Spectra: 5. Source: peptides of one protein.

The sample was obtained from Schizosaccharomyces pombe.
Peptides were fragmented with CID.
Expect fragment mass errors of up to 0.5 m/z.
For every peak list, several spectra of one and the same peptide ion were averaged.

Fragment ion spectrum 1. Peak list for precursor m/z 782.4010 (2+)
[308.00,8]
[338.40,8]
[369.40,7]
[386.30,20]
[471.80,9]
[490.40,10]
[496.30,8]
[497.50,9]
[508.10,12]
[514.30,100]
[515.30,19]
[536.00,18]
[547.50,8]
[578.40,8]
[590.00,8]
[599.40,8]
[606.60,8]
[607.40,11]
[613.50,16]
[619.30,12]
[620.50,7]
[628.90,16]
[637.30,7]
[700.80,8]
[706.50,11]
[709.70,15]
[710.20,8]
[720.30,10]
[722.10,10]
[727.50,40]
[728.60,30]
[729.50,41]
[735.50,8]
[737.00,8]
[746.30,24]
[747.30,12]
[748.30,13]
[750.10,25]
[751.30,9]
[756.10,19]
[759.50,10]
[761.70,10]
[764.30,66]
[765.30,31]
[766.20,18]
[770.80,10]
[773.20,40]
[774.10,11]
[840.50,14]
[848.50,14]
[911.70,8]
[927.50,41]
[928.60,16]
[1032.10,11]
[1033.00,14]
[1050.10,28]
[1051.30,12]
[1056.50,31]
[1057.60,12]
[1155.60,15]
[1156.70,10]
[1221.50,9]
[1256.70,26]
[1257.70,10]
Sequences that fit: {"FC[Carbamidomethyl]TVESLNVPNRK": "very high, 99%"}
Annotation: 308.00 [b2]; 496.30 [y4-18]; 508.10 [b4]; 514.30 [y4]; 515.30 [y4 isotope]; 578.40 [y10^2]; 613.50 [y5]; 619.30 [b5-18]; 628.90 [y11^2]; 637.30 [b5]; 727.50 [y6]; 773.20 [prec-18^2]; 840.50 [y7]; 927.50 [y8]; 928.60 [y8 isotope]; 1056.50 [y9]; 1057.60 [y9 isotope]; 1155.60 [y10]; 1156.70 [y10 isotope]; 1256.70 [y11]; 1257.70 [y11 isotope]

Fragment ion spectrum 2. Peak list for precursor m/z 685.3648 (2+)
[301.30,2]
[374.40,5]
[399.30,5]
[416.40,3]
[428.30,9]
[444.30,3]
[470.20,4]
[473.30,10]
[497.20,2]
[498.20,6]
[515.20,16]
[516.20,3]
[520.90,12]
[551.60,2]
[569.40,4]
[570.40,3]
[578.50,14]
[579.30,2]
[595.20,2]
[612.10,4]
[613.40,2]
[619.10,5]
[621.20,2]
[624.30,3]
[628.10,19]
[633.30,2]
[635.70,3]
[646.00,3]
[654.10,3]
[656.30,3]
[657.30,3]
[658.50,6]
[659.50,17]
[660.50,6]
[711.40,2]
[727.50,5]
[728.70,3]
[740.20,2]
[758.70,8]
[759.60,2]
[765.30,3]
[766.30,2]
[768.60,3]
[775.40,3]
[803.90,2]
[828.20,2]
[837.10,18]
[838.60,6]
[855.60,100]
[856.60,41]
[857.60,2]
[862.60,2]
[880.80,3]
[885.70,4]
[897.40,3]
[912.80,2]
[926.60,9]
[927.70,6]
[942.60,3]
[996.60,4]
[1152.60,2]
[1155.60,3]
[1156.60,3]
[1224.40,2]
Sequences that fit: {"DVDNAPVWVRAK": "very high, 99%"}
Annotation: 374.40 [y3]; 428.30 [y7^2]; 444.30 [b4]; 473.30 [y4]; 497.20 [b5-18]; 498.20 [b5-17]; 515.20 [b5]; 516.20 [b5 isotope]; 520.90 [y9^2]; 578.50 [y10^2]; 628.10 [y11^2]; 659.50 [y5]; 660.50 [y5 isotope]; 711.40 [b7]; 838.60 [y7-17]; 855.60 [y7]; 856.60 [y7 isotope]; 897.40 [b8]; 926.60 [y8]; 927.70 [y8 isotope]; 996.60 [b9]; 1152.60 [b10]; 1155.60 [y10]

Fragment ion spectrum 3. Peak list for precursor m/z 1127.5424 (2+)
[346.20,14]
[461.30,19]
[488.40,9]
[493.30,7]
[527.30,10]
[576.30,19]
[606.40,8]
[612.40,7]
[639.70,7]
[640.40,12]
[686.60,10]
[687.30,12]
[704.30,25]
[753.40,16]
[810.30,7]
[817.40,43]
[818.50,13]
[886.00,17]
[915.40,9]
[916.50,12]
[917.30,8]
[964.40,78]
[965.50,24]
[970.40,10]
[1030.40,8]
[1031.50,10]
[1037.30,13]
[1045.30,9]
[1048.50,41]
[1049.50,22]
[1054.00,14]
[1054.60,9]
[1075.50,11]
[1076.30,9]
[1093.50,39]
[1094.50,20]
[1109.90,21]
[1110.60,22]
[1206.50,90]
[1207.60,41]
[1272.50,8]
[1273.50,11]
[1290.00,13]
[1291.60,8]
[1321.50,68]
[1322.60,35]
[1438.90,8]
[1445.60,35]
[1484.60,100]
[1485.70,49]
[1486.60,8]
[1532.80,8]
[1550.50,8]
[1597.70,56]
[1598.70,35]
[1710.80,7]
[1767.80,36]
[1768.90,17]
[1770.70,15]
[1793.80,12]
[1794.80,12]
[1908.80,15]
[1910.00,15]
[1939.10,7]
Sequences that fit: {"FPAGNGLLYDLEFLQDDNGR": "very high, 99%"}
Annotation: 346.20 [y3]; 461.30 [y4]; 527.30 [b6-17]; 576.30 [y5]; 640.40 [b7-17]; 687.30 [y6-17]; 704.30 [y6]; 753.40 [b8-17]; 817.40 [y7]; 818.50 [y7 isotope]; 915.40 [b9-18]; 916.50 [b9-17]; 964.40 [y8]; 965.50 [y8 isotope]; 970.40 [y17^2]; 1030.40 [b10-18]; 1031.50 [b10-17]; 1048.50 [b10]; 1049.50 [b10 isotope]; 1054.00 [y19^2]; 1075.50 [y9-18]; 1076.30 [y9-18 isotope]; 1093.50 [y9]; 1094.50 [y9 isotope]; 1206.50 [y10]; 1207.60 [y10 isotope]; 1272.50 [b12-18]; 1273.50 [b12-17]; 1321.50 [y11]; 1322.60 [y11 isotope]; 1484.60 [y12]; 1485.70 [y12 isotope]; 1532.80 [b14-18]; 1597.70 [y13]; 1598.70 [y13 isotope]; 1710.80 [y14]; 1767.80 [y15]; 1768.90 [y15 isotope]; 1793.80 [b16]; 1794.80 [b16 isotope]; 1908.80 [b17]; 1910.00 [b17 isotope]

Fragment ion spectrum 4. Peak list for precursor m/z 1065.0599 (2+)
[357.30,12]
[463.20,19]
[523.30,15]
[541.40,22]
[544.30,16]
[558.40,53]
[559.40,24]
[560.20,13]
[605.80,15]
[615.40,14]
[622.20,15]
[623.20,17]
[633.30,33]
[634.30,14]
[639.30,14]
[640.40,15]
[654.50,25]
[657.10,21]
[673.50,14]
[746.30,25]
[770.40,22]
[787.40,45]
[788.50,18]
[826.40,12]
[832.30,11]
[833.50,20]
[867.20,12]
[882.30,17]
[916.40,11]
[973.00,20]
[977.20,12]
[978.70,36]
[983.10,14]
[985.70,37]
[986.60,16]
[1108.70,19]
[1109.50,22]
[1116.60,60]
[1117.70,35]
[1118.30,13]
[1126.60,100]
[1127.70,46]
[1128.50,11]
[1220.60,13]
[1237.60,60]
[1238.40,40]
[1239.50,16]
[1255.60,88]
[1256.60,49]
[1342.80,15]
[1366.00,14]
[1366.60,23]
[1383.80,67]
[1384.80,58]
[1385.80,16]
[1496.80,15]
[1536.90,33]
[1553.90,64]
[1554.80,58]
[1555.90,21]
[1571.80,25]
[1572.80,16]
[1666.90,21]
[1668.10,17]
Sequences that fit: {"DAYIIGLKELPENDNSPLK": "very high, 99%"}
Annotation: 357.30 [y3]; 463.20 [b4]; 541.40 [y5-17]; 558.40 [y5]; 559.40 [y5 isotope]; 615.40 [b6-18]; 633.30 [b6]; 634.30 [b6 isotope]; 673.50 [y6]; 746.30 [b7]; 770.40 [y7-17]; 787.40 [y7]; 788.50 [y7 isotope]; 916.40 [y8]; 1116.60 [b10]; 1117.70 [b10 isotope]; 1126.60 [y10]; 1127.70 [y10 isotope]; 1255.60 [y11]; 1256.60 [y11 isotope]; 1342.80 [b12]; 1383.80 [y12]; 1384.80 [y12 isotope]; 1496.80 [y13]; 1553.90 [y14]; 1554.80 [y14 isotope]; 1571.80 [b14]; 1572.80 [b14 isotope]; 1666.90 [y15]; 1668.10 [y15 isotope]

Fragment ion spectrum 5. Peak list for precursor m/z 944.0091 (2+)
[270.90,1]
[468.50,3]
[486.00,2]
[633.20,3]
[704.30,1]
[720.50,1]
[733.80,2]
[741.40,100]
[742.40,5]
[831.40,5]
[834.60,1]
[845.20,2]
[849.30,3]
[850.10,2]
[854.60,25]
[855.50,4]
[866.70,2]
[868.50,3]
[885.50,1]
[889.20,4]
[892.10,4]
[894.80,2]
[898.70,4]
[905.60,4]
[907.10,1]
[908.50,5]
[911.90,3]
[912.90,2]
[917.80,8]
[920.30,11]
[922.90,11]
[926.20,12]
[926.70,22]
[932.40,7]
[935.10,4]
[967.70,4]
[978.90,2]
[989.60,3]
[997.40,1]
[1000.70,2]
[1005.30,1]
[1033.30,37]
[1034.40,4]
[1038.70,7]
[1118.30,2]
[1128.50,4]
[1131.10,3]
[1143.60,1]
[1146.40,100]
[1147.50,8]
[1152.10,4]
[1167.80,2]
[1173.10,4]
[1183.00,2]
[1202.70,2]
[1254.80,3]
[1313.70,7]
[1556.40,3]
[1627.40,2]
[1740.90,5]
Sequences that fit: {"E[Glu->pyro-Glu]SSEAFSEALIPSLLALK": "very high, 99%"}
Annotation: 633.20 [b6]; 741.40 [y7]; 742.40 [y7 isotope]; 831.40 [b8-18]; 845.20 [y16^2]; 849.30 [b8]; 854.60 [y8]; 855.50 [y8 isotope]; 920.30 [b9]; 935.10 [prec-18^2]; 967.70 [y9]; 1033.30 [b10]; 1034.40 [b10 isotope]; 1038.70 [y10]; 1128.50 [b11-18]; 1146.40 [b11]; 1147.50 [b11 isotope]; 1167.80 [y11]; 1254.80 [y12]; 1740.90 [b17]

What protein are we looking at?
Saccharopine dehydrogenase [NAD(+), L-lysine-forming] (lys3, Q09694).

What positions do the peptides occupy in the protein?
DAYIIGLKELPENDNSPLK (70-88), FPAGNGLLYDLEFLQDDNGR (111-130), FCTVESLNVPNRK (259-271), ESSEAFSEALIPSLLALK (329-346), DVDNAPVWVRAK (347-358).

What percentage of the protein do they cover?
Covered residues: 82/368 (22%).